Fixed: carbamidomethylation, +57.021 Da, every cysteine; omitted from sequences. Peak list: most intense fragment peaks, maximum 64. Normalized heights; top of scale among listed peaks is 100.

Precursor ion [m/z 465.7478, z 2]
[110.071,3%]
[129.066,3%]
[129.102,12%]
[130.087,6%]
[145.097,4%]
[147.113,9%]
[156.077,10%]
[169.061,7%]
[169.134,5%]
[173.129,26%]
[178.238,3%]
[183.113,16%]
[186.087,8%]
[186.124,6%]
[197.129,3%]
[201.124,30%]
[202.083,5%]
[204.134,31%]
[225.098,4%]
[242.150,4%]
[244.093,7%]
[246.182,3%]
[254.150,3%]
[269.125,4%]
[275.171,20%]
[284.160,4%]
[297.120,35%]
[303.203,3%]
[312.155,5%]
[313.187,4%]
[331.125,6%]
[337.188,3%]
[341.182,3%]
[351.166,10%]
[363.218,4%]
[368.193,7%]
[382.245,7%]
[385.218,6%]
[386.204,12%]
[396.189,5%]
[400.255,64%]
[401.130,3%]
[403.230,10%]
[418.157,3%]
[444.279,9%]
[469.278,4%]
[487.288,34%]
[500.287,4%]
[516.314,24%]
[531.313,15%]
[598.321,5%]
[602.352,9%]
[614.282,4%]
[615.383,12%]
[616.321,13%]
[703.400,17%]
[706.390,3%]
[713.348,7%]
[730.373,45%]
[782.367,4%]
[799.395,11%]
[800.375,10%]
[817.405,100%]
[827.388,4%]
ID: ISNESPVGK
Reliability: almost certain
Runners-up: -
PTMs: none
Theoretical neutral mass: 929.4818 Da
Matched intensity: 61%
Backbone bonds with an ion: 7 of 8
Source protein: Transcription elongation factor GreA (greA, Q2RM50)
Position in protein: 121-129
Organism: Moorella thermoacetica
Fragment annotation: y8+ (817.41) | y4+ (400.26) | y7+ (730.37) | y5+ (487.29) | y2+ (204.13) | b2+ (201.12) | a2+ (173.13) | b2-H2O+ (183.11) | y1-H2O+ (129.10) | y8-H2O+ (799.40) | y8-NH3+ (800.38) | y1+ (147.11) | NE internal (244.09) | y7-NH3+ (713.35) | y4-H2O+ (382.25) | y2-H2O+ (186.12) | SNE internal (331.13) | y1-NH3+ (130.09) | y6-H2O+ (598.32) | PV-CO internal (169.13) | SN internal (202.08) | y5-H2O+ (469.28) | SPV internal (284.16) | PV internal (197.13) | SNES internal (418.16) | PVG internal (254.15) | SPVG internal (341.18) | y3+ (303.20)
Likely co-fragmented peptide: EGQVLQAGK/2 at m/z 465.26, with y3+ (275.17) | y4+ (403.23) | y5+ (516.31) | y6+ (615.38)

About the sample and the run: The sample analysed here came from Moorella thermoacetica ATCC 39073. Sample details: strain: ATCC 39073. The protein sample was treated with trypsin for digestion. Recorded with HCD fragmentation (instrument: Orbitrap Fusion Lumos).